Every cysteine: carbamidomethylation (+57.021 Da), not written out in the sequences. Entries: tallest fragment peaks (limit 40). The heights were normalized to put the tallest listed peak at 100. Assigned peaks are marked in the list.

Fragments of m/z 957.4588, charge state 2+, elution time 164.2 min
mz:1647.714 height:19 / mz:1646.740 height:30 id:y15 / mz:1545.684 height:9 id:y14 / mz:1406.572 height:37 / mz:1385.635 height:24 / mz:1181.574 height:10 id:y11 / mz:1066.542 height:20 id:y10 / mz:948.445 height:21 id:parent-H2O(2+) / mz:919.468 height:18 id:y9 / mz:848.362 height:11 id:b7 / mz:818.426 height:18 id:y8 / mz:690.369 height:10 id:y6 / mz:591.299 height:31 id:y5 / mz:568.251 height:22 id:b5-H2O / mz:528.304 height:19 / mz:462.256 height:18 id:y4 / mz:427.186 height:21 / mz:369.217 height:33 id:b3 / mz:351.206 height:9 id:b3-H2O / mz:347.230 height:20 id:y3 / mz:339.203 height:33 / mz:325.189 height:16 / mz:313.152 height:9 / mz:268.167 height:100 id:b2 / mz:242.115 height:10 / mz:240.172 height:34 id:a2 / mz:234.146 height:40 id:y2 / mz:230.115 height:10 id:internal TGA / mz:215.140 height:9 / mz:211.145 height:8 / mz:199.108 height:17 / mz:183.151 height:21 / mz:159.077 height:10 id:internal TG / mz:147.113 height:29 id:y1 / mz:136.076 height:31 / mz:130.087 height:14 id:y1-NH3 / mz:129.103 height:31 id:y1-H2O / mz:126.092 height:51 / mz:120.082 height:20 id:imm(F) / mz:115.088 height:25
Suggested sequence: (+42.01)-PKTCGFDFTGAVEDISK (99%)
Chemical formula: C84H128N20O29S
Theoretical neutral mass: 1912.8877 Da
Bonds covered: 12 of 16
Protein: Aspartate aminotransferase, mitochondrial (GOT2, P00505)
Residues: 184-200
Protein's organism: Homo sapiens
Precursor neutral mass: 1912.903 Da

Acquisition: Origin (species): Homo sapiens. Frag. method: HCD.